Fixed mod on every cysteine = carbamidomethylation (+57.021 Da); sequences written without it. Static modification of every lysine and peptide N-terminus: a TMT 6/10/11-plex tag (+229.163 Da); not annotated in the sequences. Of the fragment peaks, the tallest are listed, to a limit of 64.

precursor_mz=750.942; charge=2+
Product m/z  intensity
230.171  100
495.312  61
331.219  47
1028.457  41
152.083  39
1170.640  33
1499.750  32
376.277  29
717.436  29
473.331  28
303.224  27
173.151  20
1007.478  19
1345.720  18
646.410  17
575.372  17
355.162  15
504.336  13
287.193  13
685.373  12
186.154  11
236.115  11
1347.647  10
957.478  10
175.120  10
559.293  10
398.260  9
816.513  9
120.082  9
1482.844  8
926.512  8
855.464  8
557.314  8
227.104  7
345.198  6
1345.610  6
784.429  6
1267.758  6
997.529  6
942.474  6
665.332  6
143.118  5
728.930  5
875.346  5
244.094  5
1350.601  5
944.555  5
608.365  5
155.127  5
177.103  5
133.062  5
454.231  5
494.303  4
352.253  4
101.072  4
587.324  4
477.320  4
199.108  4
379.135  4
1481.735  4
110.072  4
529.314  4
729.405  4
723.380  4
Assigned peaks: y1 +K (376.277), y2 +Q (504.336), y3 +A (575.372), y4 +A (646.410), y5 +A (717.436), y6 +V (816.513), b1 +T (331.219), b3 +PE (557.314), b4 +Q (685.373), b5 +V (784.429), b6 +A (855.464), b7 +A (926.512), a1 (303.224), a3 (529.314), internal PEQ (355.162), internal PEQV (454.231), imm. Q (101.072), tag ion (230.171)
ID: TPEQVAAAQK, probability 0.99
Chemical formula: C60[13C]8H115N15[15N]2O20
Calculated monoisotopic mass: 1499.8713 Da
Explained intensity: 41%
Bond coverage: 8 of 9
Source protein: Phasin (phaP1, Q0KBV4)
Protein's organism: Cupriavidus necator
Specificity: one end was not made by the enzyme
Order not fixed by the main ion series: P2-E3

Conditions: Biological source: Cupriavidus necator H16. The proteins were cleaved with trypsin. Analysis was carried out on Q Exactive. Note that fragments of known charge are reported as if singly charged.